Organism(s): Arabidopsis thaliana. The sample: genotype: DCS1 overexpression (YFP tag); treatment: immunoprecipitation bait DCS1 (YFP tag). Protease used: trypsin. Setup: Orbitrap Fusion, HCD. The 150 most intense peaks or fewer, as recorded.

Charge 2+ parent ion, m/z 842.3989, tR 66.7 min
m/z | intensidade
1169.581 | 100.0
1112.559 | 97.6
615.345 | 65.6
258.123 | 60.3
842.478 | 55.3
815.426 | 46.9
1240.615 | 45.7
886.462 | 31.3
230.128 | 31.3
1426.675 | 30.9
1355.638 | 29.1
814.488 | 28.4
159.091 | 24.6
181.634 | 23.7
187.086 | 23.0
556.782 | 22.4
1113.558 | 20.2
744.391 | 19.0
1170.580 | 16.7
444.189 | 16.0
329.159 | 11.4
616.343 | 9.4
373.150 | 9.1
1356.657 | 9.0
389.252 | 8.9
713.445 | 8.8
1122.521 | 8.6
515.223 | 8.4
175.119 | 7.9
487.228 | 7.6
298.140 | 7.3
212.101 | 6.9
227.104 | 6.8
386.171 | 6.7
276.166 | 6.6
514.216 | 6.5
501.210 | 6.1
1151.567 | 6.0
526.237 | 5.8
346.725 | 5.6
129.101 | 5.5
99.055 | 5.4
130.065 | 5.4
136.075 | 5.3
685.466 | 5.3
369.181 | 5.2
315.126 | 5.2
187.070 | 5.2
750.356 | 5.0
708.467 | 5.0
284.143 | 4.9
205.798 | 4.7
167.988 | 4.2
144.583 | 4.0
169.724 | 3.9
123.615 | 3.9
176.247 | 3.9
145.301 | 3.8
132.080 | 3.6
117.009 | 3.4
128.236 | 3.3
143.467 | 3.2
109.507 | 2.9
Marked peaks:
mz,ion
175.119,y1 +R
276.166,y2 +T
389.252,y3 +I
615.345,y5 +PE
744.391,y6 +E
815.426,y7 +A
886.462,y8 +A
1112.559,y10 +PE
556.782,y10^2+
1169.581,y11 +G
1240.615,y12 +A
1355.638,y13 +D
1426.675,y14 +A
258.123,b2 +AW
329.159,b3 +A
444.189,b4 +D
515.223,b5 +A
1151.567,y11-18
230.128,a2
487.228,a5
187.070,AD internal
227.104,PE internal
298.140,PEA internal
373.150,WAD internal
159.091,imm. W
616.343,y5 13C
1113.558,y10 13C
1170.580,y11 13C
Top hit: AWADAGPEAAEPEITR - 0.99
Elemental formula: C73H110N20O26; Intensity explained: 72%; Backbone bonds with an ion: 12 of 15; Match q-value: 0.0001; Precursor neutral mass: 1682.783 Da; Peptide ends: one end was not made by the enzyme; Residues whose order the peaks leave open: A1-W2, P7-E8, P12-E13